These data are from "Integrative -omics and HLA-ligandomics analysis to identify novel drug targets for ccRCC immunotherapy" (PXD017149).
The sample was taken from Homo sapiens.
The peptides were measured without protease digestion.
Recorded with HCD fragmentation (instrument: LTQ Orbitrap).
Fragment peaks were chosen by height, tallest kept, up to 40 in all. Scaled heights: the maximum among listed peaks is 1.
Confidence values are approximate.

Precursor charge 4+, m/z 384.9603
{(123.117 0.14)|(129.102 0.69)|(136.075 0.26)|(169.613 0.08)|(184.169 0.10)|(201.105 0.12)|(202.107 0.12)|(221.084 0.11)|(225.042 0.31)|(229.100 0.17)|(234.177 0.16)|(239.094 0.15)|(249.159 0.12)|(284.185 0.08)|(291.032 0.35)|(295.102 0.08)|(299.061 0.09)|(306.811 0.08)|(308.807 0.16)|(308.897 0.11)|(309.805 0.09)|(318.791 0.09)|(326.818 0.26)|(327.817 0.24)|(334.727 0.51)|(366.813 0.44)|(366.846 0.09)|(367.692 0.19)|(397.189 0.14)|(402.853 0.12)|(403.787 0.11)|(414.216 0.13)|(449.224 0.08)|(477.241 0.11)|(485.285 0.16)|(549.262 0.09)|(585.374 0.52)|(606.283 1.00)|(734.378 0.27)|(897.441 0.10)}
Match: GKPMIIYKGGTSRE
Estimated confidence: 0.90
Share of listed intensity explained: 28%
Cleavages seen: 5 of 13
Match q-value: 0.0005
Protein: Gelsolin (GSN, P06396)
Residues whose order the peaks leave open: G1-M4, G10-E14
What each peak is:
{(123.117 0.14) ?|(129.102 0.69) ?|(136.075 0.26) imm Y|(169.613 0.08) ?|(184.169 0.10) ?|(201.105 0.12) ?|(202.107 0.12) ?|(221.084 0.11) ?|(225.042 0.31) ?|(229.100 0.17) ?|(234.177 0.16) ?|(239.094 0.15) ?|(249.159 0.12) ?|(284.185 0.08) ?|(291.032 0.35) ?|(295.102 0.08) ?|(299.061 0.09) ?|(306.811 0.08) ?|(308.807 0.16) ?|(308.897 0.11) ?|(309.805 0.09) ?|(318.791 0.09) ?|(326.818 0.26) ?|(327.817 0.24) ?|(334.727 0.51) ?|(366.813 0.44) ?|(366.846 0.09) ?|(367.692 0.19) y7++|(397.189 0.14) b4-NH3|(402.853 0.12) ?|(403.787 0.11) ?|(414.216 0.13) b4|(449.224 0.08) y8++|(477.241 0.11) ?|(485.285 0.16) ?|(549.262 0.09) y5|(585.374 0.52) ?|(606.283 1.00) y6|(734.378 0.27) y7|(897.441 0.10) y8}